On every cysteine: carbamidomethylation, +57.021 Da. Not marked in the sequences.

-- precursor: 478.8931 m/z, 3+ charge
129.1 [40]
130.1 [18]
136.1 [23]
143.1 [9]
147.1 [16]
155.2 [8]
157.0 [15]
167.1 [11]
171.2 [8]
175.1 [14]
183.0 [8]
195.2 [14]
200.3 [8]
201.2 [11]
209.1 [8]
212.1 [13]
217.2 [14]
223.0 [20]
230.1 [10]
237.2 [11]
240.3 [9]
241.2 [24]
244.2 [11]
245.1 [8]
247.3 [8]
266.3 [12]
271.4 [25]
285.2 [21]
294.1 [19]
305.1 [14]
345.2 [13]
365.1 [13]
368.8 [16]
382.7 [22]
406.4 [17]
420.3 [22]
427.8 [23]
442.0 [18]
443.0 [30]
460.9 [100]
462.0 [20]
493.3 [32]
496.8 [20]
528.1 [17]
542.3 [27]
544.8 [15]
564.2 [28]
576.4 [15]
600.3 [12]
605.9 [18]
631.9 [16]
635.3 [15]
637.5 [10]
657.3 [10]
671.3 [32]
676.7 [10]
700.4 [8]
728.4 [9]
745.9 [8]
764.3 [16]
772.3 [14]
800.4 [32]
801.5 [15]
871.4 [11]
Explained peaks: 129.1 = a1 or y1-H2O, 143.1 = b2++, 147.1 = y1, 247.3 = y4++, 285.2 = b2, 294.1 = y2, 382.7 = y7++, 493.3 = y4, 542.3 = b4, 564.2 = y5, 635.3 = y6, 671.3 = b5, 764.3 = y7, 800.4 = b6, 801.5 = b6 isotope, 871.4 = b7
Proposed sequence: RQQEEEAAAQM(ox)K
Est. probability: 99%
PTMs: oxidation on M11
Formula: C56H95N19O23S
Precursor mass error: +0.4 ppm
Explained intensity: 31%
Bond coverage: 8 of 11
From protein: Regulator of nonsense transcripts 2 (UPF2, Q9HAU5)
Location: 111-122
Measured neutral mass: 1433.657 Da
Order taken from the database: R1-Q2, Q3-E4, A9-Q10

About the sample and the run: The sample was taken from Homo sapiens. The sample was digested using trypsin. Spectra were acquired on Orbitrap Fusion Lumos. The fragment scans are low resolution (about ±0.5 m/z).